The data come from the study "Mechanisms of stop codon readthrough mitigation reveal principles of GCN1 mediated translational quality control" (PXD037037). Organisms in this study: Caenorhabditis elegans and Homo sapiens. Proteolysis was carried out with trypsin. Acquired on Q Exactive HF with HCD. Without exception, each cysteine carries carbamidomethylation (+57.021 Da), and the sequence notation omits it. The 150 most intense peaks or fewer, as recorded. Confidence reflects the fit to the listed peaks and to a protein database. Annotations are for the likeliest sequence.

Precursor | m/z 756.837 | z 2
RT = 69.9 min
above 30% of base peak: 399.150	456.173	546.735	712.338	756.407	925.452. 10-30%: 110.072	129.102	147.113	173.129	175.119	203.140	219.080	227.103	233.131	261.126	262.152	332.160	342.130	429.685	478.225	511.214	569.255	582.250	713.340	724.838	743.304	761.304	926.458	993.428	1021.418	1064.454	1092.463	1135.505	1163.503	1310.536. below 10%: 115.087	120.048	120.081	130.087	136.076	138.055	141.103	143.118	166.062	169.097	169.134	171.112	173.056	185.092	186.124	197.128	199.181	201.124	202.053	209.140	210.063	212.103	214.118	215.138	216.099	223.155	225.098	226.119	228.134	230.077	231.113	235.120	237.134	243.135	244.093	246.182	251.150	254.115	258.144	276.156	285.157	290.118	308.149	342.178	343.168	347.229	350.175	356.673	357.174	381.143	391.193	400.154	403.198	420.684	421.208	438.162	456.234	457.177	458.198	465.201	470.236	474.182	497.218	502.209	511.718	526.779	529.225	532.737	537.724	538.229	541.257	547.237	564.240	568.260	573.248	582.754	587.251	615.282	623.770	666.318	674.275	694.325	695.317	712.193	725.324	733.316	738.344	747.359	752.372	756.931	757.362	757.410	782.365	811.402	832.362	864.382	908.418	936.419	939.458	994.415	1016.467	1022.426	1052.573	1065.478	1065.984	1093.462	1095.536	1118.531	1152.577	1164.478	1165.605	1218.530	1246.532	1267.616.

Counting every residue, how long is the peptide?
The peptide is 14 residues long.

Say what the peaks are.
203.140 y2+ +LA; 350.175 y3+ +M[Oxidation]; 421.208 y4+ +A; 752.372 y7+ +PYA; 343.168 b3+ +ADR; 458.198 b4+ +D; 587.251 b5+ +E; 674.275 b6+ +S; 761.304 b7+ +S; 429.685 b8++ +P; 1021.418 b9+ +Y; 511.214 b9++; 1092.463 b10+ +A; 546.735 b10++; 1163.503 b11+ +A; 582.250 b11++; 1310.536 b12+ +M[Oxidation]; 908.418 y9-H2O+; 743.304 b7-H2O+; 420.684 b8-H2O++; 502.209 b9-H2O++; 537.724 b10-H2O++; 573.248 b11-H2O++; 1246.532 b12-CH4SO+; 733.316 a7+; 993.428 a9+; 1135.505 a11+; 724.838 precursor-CH4SO++; 290.118 internal AAM[Oxidation]; 332.160 internal PYA; 403.198 internal PYAA; 136.076 immonium Y; 511.718 b9++ isotope; 538.229 b10-H2O++ isotope; 547.237 b10++ isotope; 582.754 b11++ isotope; 1022.426 b9+ isotope; 1093.462 b10+ isotope

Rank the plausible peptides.
ADRDESSPYAAM[Oxidation]LA
Confidence in the match: 99%

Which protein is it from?
Small ribosomal subunit protein uS11 (rps-14, P48150, Caenorhabditis elegans), residues 65 to 78; it is shared, with other genes numbering 1.

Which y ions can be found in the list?
y2, y3, y4 and y7.

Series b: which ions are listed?
b3, b4, b5, b6, b7, b8, b9, b10, b11 and b12.